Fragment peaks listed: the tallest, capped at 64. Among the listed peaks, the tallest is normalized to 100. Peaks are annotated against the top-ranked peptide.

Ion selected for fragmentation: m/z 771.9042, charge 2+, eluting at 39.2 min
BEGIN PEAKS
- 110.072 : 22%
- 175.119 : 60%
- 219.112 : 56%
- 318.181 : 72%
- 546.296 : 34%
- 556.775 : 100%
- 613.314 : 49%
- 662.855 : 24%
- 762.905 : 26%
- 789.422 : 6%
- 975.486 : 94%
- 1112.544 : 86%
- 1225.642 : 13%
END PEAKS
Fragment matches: 175.119 (y1); 546.296 (y4); 789.422 (y6); 975.486 (y8); 1112.544 (y9); 556.775 (y9++); 613.314 (y10++); 662.855 (y11++); 219.112 (b2); 318.181 (b3); 762.905 (precursor-H2O++); 110.072 (Imm-H)
Rank 1: AFVLHGEKDQKDR
Estimated probability: 0.99
PTMs: none
Chemical formula: C67H107N21O21
Precursor error: -0.8 ppm
Explained intensity: 98%
Precursor neutral mass: 1541.794 Da
Residues the ladder does not order: A1-F2, G6-E7, K8-D9, Q10-D12

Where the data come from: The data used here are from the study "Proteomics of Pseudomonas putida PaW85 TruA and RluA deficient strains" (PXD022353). The sample analysed here came from Pseudomonas putida KT2440. The proteins underwent trypsin digestion. MS/MS acquired on LTQ Orbitrap XL.